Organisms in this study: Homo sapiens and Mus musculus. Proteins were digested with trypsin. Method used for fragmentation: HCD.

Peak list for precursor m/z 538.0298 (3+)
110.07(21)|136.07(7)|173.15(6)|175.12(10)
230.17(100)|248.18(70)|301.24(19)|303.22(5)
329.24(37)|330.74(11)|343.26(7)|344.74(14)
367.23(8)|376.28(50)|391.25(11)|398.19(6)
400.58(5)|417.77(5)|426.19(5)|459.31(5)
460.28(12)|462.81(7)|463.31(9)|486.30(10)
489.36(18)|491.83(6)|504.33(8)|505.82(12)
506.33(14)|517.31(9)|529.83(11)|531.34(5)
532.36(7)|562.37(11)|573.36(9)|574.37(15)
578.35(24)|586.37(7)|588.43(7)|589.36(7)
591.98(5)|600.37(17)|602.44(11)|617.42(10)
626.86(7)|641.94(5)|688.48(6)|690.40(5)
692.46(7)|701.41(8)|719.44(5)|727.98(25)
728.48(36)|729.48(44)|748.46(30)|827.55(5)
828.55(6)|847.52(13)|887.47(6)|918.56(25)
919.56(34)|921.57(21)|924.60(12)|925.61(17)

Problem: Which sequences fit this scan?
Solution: (+229.16)-TK(+229.16)PPQLLK(+229.16)
Estimated confidence: confident
Runners-up: none found

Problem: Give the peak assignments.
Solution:
intact tag	230.17
a1	303.22
b2^2	344.74
y1	376.28
y6^2	462.81
y2	489.36
b5^2	505.82
b5^2 M+1	506.33
parent-NH3^3	532.36
b6^2	562.37
y3	602.44
b2	688.48
y5	827.55
y6	924.60